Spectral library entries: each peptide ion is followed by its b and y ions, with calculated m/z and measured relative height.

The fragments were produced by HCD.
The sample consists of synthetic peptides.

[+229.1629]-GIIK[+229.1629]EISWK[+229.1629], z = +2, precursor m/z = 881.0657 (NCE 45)
287.192,71(b1)  376.276,100(y1)  400.276,81(b2)  500.334,13(b5^2)  513.360,32(b3)  556.876,8(b6^2)  562.355,25(y2)  600.392,17(b7^2)
649.387,23(y3)  870.618,42(b4)  891.514,12(y5)  999.660,54(b5)  1112.744,7(b6)

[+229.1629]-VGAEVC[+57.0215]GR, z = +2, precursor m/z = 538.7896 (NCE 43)
175.119,35(y1)  232.140,14(y2)  329.239,24(b1)  386.260,15(b2)  392.171,10(y3)  457.297,31(b3)  491.239,33(y4)  586.340,100(b4)
620.282,6(y5)  685.408,24(b5)  691.319,5(y6)  748.341,40(y7)  845.439,6(b6)

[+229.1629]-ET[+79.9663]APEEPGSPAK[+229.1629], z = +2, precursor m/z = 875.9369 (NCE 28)
359.213,38(b1)  376.276,28(y1)  447.313,3(y2)  540.227,68(b2)  544.366,62(y3)  570.809,3(y9^2)  606.327,1(y10^2)  611.264,56(b3)
631.398,9(y4)  688.419,4(y5)  708.317,1(b4)  785.472,100(y6)  837.359,11(b5)  914.514,14(y7)  966.402,33(b6)  1043.557,4(y8)
1140.610,77(y9)  1207.508,2(b9)  1211.647,57(y10)  1375.598,2(b11)

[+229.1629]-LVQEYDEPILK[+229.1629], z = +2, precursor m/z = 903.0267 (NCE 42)
343.254,100(b1)  376.276,53(y1)  442.323,44(b2)  489.360,31(y2)  570.381,24(b3)  602.444,3(y3)  699.424,9(b4)  699.497,17(y4)
828.539,5(y5)  862.487,4(b5)  943.566,2(y6)  977.514,19(b6)  1106.557,7(b7)  1203.609,2(b8)

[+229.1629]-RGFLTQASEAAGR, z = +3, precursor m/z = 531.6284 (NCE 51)
175.119,78(y1)  193.639,26(b1^2)  222.150,38(b2^2)  232.140,22(y2)  295.684,26(b3^2)  303.178,31(y3)  331.167,4(y7^2)  352.226,12(b4^2)
374.215,100(y4)  386.271,16(b1)  402.750,17(b5^2)  443.293,9(b2)  466.779,46(b6^2)  502.298,20(b7^2)  503.257,23(y5)  545.814,11(b8^2)
590.289,44(y6)  590.361,11(b3)  610.335,6(b9^2)  661.326,39(y7)  703.445,10(b4)  789.385,8(y8)  804.493,9(b5)  890.433,7(y9)
932.552,5(b6)  1150.585,2(y11)

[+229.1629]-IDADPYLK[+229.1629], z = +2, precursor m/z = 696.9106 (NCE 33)
343.254,13(b1)  376.276,22(y1)  458.281,26(b2)  489.360,9(y2)  529.318,4(b3)  644.345,100(b4)  749.476,91(y4)  904.461,4(b6)
935.540,9(y6)  1050.567,4(y7)

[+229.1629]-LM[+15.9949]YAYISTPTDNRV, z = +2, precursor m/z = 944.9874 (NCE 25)
343.254,20(b1)  388.230,100(y3)  490.290,7(b2)  653.353,13(b3)  701.358,20(y6)  724.390,13(b4)  802.405,7(y7)  886.448,20(b13^2)
887.453,13(b5)  889.437,20(y8)  1000.538,20(b6)  1002.521,13(y9)  1165.585,7(y10)  1188.617,13(b8)  1236.622,7(y11)  1399.685,7(y12)
1501.745,27(b11)

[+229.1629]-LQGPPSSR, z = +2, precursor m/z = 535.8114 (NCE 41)
175.119,53(y1)  262.151,7(y2)  343.254,39(b1)  446.236,5(y4)  471.313,34(b2)  528.334,100(b3)  543.289,14(y5)  600.310,27(y6)
625.387,6(b4)  728.369,25(y7)  809.472,10(b6)

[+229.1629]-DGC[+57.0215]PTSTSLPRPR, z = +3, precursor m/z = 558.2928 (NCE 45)
175.119,19(y1)  263.166,10(y4^2)  272.172,24(y2)  319.708,3(y5^2)  345.197,19(b1)  363.224,2(y6^2)  402.219,21(b2)  413.748,1(y7^2)
457.264,3(y8^2)  525.326,18(y4)  556.315,7(y10^2)  562.249,100(b3)  636.330,1(y11^2)  638.410,3(y5)  659.302,2(b4)  664.841,5(y12^2)
725.442,6(y6)  749.880,1(b12^2)  760.350,8(b5)  826.489,3(y7)  847.382,3(b6)  913.521,5(y8)  948.429,1(b7)  1014.569,2(y9)
1035.461,2(b8)  1111.622,2(y10)

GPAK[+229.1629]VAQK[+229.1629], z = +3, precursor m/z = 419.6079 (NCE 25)
155.081,16(b2)  226.119,16(b3)  252.671,6(y2^2)  288.189,5(y3^2)  292.192,70(b4^2)  337.724,2(y4^2)  341.726,29(b5^2)  376.276,45(y1)
377.245,20(b6^2)  504.334,100(y2)  516.352,33(y5^2)  551.871,22(y6^2)  575.371,99(y3)  583.377,25(b4)  674.440,22(y4)  682.445,6(b5)
753.482,3(b6)

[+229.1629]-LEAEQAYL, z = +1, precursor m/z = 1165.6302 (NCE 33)
295.165,1(y2)  343.254,27(b1)  472.297,63(b2)  543.334,35(b3)  672.377,72(b4)  800.435,100(b5)  871.472,77(b6)  1034.536,32(b7)

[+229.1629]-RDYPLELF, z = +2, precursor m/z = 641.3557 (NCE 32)
166.086,9(y1)  279.170,10(y2)  381.211,6(b4^2)  386.271,1(b1)  437.753,12(b5^2)  501.298,17(b2)  502.274,100(b6^2)  558.816,47(b7^2)
618.350,4(y5)  664.362,5(b3)  781.413,8(y6)  874.498,9(b5)  1003.541,40(b6)  1116.625,5(b7)